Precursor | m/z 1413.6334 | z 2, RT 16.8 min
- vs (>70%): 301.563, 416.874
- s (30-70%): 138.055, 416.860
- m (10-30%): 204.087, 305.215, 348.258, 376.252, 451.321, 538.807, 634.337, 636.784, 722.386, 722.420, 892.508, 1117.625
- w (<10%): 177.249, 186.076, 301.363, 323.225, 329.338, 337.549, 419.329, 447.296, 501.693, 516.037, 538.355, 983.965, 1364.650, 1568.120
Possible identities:
* [+304.2071]-AEEEGGSEEEGSDRS[+79.9663]PQESK[+304.2071] as its M+1 isotope | 85%
PTMs: a TMTpro tag on the N-terminus, phosphorylation on S15 and a TMTpro tag on K20
Intensity explained: 22%
Cleavages seen: 5 of 19
Protein match: Neurofilament medium polypeptide (Nefm, P08553)
Location: 709-728
Taxon: Mus musculus
Observed mass: 2825.252 Da (M+1 peak)
Identified fragments:
mz,ion
305.22,intact tag
348.26,a(1)
376.25,b(1)
451.32,y(1)
538.36,y(2)
634.34,b(3)
892.51,y(5)
1117.63,y(7)-H3PO4

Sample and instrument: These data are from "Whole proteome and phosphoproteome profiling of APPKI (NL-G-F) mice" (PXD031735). Source organism: Mus musculus. The sample: material: brain. enzyme=trypsin. Acquired on Q Exactive HF with HCD.